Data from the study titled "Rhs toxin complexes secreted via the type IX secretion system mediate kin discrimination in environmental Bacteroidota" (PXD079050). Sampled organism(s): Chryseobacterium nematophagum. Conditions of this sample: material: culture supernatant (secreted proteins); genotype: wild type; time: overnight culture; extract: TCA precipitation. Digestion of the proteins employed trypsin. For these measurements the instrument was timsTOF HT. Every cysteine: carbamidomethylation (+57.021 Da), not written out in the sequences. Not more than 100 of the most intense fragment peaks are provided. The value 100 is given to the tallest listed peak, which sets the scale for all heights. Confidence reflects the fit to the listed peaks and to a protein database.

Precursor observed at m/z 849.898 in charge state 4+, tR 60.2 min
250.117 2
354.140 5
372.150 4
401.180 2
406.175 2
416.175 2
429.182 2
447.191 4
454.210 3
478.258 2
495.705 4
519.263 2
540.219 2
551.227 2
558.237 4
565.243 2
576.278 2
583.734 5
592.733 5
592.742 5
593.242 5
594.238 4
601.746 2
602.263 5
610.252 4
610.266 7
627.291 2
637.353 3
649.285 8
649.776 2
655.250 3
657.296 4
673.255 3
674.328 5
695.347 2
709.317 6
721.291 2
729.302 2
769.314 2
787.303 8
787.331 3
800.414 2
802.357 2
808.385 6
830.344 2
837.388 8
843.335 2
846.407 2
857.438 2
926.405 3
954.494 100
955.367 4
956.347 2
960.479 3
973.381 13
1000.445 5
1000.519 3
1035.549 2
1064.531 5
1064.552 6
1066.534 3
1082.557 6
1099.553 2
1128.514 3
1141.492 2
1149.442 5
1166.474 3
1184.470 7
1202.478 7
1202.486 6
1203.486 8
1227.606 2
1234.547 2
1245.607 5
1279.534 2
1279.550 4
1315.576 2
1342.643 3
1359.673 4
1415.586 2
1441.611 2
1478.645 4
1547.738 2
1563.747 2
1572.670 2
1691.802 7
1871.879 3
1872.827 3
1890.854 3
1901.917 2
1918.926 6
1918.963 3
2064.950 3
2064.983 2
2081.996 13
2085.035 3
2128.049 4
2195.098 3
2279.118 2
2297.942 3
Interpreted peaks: y5 = 637.353, y6 +Y = 800.414, y7 +G = 857.438, y8 +P = 954.494, y9 +Q = 1082.557, y10 +Y = 1245.607, y11 +N = 1359.673, y13 +GF = 1563.747, y14 +Q = 1691.802, y14^2 = 846.407, y17 +GGI = 1918.926, y18 +Y = 2081.996, y19 +L = 2195.098, b3 +ENQ = 372.150, b4 +W = 558.237, b5 +D = 673.255, b6 +N = 787.303, b7 +W = 973.381, b9 +QT = 1202.486, b10 +L = 1315.576, b11 +Y = 1478.645, b16 = 1890.854, y9-18 = 1064.531, y10-18 = 1227.606, y11-17 = 1342.643, y14-18^2 = 837.388, y17-17 = 1901.917, y18-17 = 2064.983, y20-17 = 2279.118, b3-18 = 354.140, b4-18 = 540.219, b5-18 = 655.250, b7-18 = 955.367, b7-17 = 956.347, b9-18 = 1184.470, b16-18 = 1872.827, NYQ internal = 406.175, PGYEY internal = 610.252, PGYEYV internal = 709.317, b9+i = 1203.486
Top hit: ENQWDNWQTLYGGIQGFNYQPGYEYVVK (0.99)
Modified residues: none; Chemical formula: C158H214N38O47; Theoretical neutral mass: 3395.5524 Da; Bonds covered: 18 of 27; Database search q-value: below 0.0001; Observed mass: 3395.563 Da